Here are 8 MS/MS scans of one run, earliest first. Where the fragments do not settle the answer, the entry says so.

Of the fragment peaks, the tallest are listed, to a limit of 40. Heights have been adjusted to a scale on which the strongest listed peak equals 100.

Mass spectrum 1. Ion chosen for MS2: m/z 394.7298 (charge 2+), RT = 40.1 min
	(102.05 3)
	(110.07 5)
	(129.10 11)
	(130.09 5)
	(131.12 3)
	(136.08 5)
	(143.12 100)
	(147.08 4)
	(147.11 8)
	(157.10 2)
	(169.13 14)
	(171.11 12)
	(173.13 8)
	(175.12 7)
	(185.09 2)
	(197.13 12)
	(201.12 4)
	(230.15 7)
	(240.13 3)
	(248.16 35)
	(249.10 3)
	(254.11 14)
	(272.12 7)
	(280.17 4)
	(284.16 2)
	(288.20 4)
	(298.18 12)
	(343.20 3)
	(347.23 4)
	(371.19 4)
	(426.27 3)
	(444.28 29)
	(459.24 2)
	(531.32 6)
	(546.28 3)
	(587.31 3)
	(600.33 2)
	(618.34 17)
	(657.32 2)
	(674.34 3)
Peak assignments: 129.10 -> y1-H2O, 130.09 -> y1-NH3, 143.12 -> a2, 147.11 -> y1, 157.10 -> int. SP-CO, 169.13 -> int. PV-CO, 171.11 -> b2, 173.13 -> int. LS-CO, 185.09 -> int. SP, 197.13 -> int. PV, 201.12 -> int. LS, 230.15 -> a3, 240.13 -> b3-H2O, 248.16 -> y2, 254.11 -> int. SSP-H2O, 272.12 -> int. SSP, 280.17 -> int. PVT-H2O, 284.16 -> int. SPV, 298.18 -> int. PVT, 347.23 -> y3, 371.19 -> int. SSPV, 426.27 -> y4-H2O, 444.28 -> y4, 531.32 -> y5, 600.33 -> y6-H2O, 618.34 -> y6
Top candidate: GLSSPVTK (near certain)
Formula: C34H61N9O12

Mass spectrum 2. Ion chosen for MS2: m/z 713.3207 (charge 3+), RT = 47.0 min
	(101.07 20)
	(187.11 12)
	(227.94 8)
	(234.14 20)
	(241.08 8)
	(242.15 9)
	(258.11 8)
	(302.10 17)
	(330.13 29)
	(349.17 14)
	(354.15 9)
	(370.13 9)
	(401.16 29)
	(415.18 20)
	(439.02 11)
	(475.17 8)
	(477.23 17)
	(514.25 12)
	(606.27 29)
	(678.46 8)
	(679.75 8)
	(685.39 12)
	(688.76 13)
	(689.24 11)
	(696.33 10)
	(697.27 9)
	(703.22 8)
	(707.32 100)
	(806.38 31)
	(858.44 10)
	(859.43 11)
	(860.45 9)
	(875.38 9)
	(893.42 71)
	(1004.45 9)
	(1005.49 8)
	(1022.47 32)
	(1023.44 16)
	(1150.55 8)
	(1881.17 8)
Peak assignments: 101.07 -> imm Q, 187.11 -> a2, 234.14 -> y2, 242.15 -> int. LQ, 258.11 -> int. QE, 302.10 -> int. DN[+0.9840]A, 330.13 -> b3, 349.17 -> y3, 401.16 -> b4, 415.18 -> int. DN[+0.9840]AL, 477.23 -> y4, 514.25 -> b5, 606.27 -> y5, 707.32 -> y6, 806.38 -> y7, 893.42 -> y8, 1004.45 -> y9-H2O, 1022.47 -> y9
Top candidate: VDN[+0.9840]ALQSGNSQESVTEQDSK picked at isotope +1 (likely); or VDN[+0.9840]ALQSGN[+0.9840]SQESVTEQDSK (long shot)

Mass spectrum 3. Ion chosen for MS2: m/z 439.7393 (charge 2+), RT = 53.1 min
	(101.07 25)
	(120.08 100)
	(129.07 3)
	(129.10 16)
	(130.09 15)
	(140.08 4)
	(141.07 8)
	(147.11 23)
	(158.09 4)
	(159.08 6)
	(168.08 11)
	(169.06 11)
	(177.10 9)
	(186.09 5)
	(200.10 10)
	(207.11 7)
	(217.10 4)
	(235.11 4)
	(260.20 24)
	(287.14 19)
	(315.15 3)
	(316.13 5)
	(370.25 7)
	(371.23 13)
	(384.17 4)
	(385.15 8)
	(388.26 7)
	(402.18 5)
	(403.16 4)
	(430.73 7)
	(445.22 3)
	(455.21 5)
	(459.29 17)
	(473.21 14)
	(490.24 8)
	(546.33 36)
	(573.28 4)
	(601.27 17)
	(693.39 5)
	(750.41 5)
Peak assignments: 101.07 -> a1, 129.10 -> y1-H2O, 130.09 -> y1-NH3, 147.11 -> y1, 260.20 -> y2, 371.23 -> y3-H2O, 430.73 -> prec-H2O(2+), 473.21 -> b4-NH3, 490.24 -> b4, 601.27 -> b5-H2O, 750.41 -> y6
Top candidate: QM[+15.9949]LTELK (likely)

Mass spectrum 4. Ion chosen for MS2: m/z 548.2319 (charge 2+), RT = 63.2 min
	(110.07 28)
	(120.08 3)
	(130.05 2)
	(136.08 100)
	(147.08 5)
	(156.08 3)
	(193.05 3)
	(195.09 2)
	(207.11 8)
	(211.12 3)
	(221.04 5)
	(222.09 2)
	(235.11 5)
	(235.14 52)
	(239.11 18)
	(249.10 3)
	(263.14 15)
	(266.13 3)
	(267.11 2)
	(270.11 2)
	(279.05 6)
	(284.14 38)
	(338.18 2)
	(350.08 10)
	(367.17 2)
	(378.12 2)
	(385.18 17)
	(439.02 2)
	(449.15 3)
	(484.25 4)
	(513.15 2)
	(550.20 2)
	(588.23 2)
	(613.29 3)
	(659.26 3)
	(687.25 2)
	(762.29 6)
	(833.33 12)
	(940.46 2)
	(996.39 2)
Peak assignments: 110.07 -> imm H, 130.05 -> y1-NH3, 136.08 -> imm Y, 147.08 -> y1, 193.05 -> int. AC[+45.9877]-CO, 207.11 -> int. YA-CO, 211.12 -> int. TH-CO, 221.04 -> int. AC[+45.9877], 235.11 -> int. YA, 235.14 -> a2, 239.11 -> int. TH, 263.14 -> b2, 266.13 -> y2-H2O, 267.11 -> y2-NH3, 279.05 -> int. C[+45.9877]E, 284.14 -> y2, 338.18 -> int. VTH, 350.08 -> int. AC[+45.9877]E, 367.17 -> y3-H2O, 378.12 -> int. C[+45.9877]EV, 385.18 -> y3, 449.15 -> int. AC[+45.9877]EV, 484.25 -> y4, 513.15 -> int. YAC[+45.9877]E, 613.29 -> y5, 762.29 -> y6, 833.33 -> y7, 996.39 -> y8
Top candidate: VYAC[+45.9877]EVTHQ (near certain)
Formula: C46H70N12O15S2

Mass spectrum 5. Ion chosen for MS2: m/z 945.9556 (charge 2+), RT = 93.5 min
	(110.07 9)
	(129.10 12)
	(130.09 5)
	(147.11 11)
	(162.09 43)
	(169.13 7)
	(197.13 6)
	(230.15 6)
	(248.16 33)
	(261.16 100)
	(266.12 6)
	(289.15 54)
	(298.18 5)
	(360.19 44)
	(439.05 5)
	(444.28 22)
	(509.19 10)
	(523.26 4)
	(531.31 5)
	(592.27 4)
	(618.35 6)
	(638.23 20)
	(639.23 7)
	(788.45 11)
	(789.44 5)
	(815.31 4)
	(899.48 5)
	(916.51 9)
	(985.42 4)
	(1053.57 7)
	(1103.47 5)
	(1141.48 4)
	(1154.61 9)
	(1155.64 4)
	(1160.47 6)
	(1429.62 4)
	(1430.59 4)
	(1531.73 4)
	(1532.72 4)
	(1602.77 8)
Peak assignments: 110.07 -> imm H, 129.10 -> y1-H2O, 130.09 -> y1-NH3, 147.11 -> y1, 169.13 -> int. PV-CO, 197.13 -> int. PV, 230.15 -> y2-H2O, 248.16 -> y2, 261.16 -> a2, 266.12 -> int. HQ, 289.15 -> b2, 298.18 -> int. PVT, 360.19 -> b3, 444.28 -> y4, 509.19 -> b4, 531.31 -> y5, 618.35 -> y6, 638.23 -> b5, 788.45 -> y8, 899.48 -> y9-NH3, 916.51 -> y9, 1053.57 -> y10, 1103.47 -> b9, 1154.61 -> y11, 1429.62 -> b13-H2O, 1531.73 -> y14, 1602.77 -> y15
Top candidate: [+26.0157]-VYAC[+45.9877]EVTHQGLSSPVTK (very likely)

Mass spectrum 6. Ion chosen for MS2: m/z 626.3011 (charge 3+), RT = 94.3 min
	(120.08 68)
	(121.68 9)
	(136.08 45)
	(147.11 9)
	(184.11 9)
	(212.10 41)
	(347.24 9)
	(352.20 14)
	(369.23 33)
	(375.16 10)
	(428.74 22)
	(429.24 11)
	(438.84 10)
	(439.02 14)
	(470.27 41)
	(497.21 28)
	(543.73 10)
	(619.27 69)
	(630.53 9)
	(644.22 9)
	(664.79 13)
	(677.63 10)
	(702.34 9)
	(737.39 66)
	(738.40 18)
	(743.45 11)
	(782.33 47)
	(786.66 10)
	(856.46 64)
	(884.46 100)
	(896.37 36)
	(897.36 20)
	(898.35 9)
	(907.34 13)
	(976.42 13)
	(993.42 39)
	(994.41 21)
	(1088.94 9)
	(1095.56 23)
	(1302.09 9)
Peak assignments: 120.08 -> imm F, 136.08 -> imm Y, 184.11 -> int. PN-CO, 212.10 -> int. PN, 352.20 -> y3-NH3, 369.23 -> y3, 375.16 -> int. PNY, 470.27 -> y4, 497.21 -> y8(2+), 619.27 -> y5, 737.39 -> b7, 782.33 -> y6, 856.46 -> a8, 884.46 -> b8, 896.37 -> y7, 993.42 -> y8, 1095.56 -> b10
Top candidate: PLRPSEGFPNYC[+45.9877]TPPR (very likely)
Formula: C83H125N23O23S2

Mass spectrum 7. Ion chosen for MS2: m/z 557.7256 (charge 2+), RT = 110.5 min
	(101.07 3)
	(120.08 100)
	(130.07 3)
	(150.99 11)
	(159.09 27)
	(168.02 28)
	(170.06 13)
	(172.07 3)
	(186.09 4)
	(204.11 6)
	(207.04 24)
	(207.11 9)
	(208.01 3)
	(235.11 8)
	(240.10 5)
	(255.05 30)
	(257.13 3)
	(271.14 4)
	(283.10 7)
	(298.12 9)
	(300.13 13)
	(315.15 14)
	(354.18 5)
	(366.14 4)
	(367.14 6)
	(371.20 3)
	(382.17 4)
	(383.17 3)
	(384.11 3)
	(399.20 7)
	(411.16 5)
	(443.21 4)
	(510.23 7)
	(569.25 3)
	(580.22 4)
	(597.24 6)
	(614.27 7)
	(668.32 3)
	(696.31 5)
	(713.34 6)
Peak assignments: 101.07 -> imm Q, 120.08 -> imm F, 159.09 -> imm W, 168.02 -> y1, 172.07 -> int. GN, 186.09 -> int. QG, 207.11 -> int. FS-CO, 235.11 -> int. FS, 255.05 -> y2, 257.13 -> int. QQ, 271.14 -> int. GNV, 298.12 -> b2-NH3, 300.13 -> int. QGN, 315.15 -> b2, 384.11 -> y3-H2O, 399.20 -> int. QGNV, 443.21 -> b3, 597.24 -> b5-NH3, 614.27 -> b5, 696.31 -> b6-NH3, 713.34 -> b6
Top candidate: WQQGNVFSC[+45.9877] (near certain)
Formula: C48H67N13O14S2

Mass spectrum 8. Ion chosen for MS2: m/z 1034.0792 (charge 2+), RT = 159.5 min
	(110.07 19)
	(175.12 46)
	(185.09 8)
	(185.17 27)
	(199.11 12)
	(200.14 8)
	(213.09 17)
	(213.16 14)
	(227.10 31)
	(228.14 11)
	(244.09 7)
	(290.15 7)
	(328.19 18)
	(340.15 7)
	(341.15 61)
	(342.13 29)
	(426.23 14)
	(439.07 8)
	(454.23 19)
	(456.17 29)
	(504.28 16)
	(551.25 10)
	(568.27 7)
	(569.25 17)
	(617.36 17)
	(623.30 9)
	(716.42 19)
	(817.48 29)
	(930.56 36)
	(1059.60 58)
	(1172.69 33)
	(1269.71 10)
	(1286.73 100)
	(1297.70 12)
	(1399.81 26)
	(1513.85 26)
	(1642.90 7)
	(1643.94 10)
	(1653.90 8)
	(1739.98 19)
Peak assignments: 175.12 -> y1, 199.11 -> b2, 290.15 -> y2, 504.28 -> y4
Top candidate: PTLKNFYTLVTQRTLDR picked at isotope +1 (likely)

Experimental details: The peptides result from digestion with trypsin. Spectra were recorded on LTQ Orbitrap Velos using HCD fragmentation.